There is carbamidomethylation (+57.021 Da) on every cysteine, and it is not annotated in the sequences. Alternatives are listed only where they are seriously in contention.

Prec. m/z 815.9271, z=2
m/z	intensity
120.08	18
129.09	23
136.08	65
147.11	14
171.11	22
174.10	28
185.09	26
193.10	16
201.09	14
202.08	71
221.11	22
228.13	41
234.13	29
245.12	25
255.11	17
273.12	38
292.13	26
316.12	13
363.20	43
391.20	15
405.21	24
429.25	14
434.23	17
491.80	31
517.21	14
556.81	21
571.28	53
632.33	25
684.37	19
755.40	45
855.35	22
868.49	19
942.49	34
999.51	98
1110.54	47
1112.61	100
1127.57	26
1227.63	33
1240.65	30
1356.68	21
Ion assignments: y1 (147.11) | y5 (632.33) | y8 (942.49) | y10 (1127.57) | y11 (1240.65) | b2 (171.11) | b3 (228.13) | b4 (391.20) | y10-NH3 (1110.54) | a4 (363.20) | internal AGY (292.13) | internal YLQ (405.21) | immonium Y (136.08)
Peptide call: VAGYLQGPNVNLEEK
ID confidence: near certain, 99%
Modifications: none | Calculated mass: 1629.8362 Da | Mass error: +2.1 ppm | Backbone bonds with an ion: 7 of 14 | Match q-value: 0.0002 | Organism: Homo sapiens | Cleavage: one end was not made by the enzyme

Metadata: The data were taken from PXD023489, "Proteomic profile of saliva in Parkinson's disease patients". The sample under study is from Homo sapiens. Digestion was done with trypsin. Source instrument: Q Exactive.